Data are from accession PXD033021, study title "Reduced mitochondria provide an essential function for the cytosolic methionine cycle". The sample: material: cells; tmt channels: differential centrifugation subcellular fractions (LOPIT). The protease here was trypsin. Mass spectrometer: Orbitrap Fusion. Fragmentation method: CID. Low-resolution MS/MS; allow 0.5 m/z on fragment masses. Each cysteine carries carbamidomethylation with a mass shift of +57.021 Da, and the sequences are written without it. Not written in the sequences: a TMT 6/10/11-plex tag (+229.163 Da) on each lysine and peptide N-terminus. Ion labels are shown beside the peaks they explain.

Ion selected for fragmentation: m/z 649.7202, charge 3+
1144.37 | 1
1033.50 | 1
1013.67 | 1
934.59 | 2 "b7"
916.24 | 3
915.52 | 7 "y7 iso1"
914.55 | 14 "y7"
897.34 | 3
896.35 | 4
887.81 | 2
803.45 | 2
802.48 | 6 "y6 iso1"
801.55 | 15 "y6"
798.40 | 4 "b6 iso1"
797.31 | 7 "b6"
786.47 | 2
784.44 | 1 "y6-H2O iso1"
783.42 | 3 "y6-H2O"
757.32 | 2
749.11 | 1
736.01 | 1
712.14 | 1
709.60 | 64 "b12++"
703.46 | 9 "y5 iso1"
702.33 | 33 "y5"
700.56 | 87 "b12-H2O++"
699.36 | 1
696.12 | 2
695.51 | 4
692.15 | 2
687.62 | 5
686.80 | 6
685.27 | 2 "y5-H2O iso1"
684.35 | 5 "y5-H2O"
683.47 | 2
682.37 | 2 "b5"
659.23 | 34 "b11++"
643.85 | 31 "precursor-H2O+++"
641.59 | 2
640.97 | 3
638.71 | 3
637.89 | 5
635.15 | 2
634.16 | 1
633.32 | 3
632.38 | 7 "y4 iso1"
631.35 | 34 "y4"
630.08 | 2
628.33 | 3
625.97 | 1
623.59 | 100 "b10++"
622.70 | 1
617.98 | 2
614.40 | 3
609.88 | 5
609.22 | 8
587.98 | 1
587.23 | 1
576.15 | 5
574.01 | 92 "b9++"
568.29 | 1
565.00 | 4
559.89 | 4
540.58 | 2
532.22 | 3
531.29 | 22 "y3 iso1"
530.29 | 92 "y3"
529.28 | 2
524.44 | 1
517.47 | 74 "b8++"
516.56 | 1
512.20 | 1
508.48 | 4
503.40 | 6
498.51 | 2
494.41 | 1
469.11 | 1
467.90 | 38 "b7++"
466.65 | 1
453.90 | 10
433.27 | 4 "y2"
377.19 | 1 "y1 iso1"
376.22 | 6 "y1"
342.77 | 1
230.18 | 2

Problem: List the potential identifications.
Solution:
#1 AGPINDHVLVATPGK: very high, 99%

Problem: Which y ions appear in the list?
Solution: y1, y2, y3, y4, y5, y6 and y7.

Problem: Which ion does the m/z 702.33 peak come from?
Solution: The m/z 702.33 peak is y5, meaning the last 5 residues (ATPGK), charge 1+.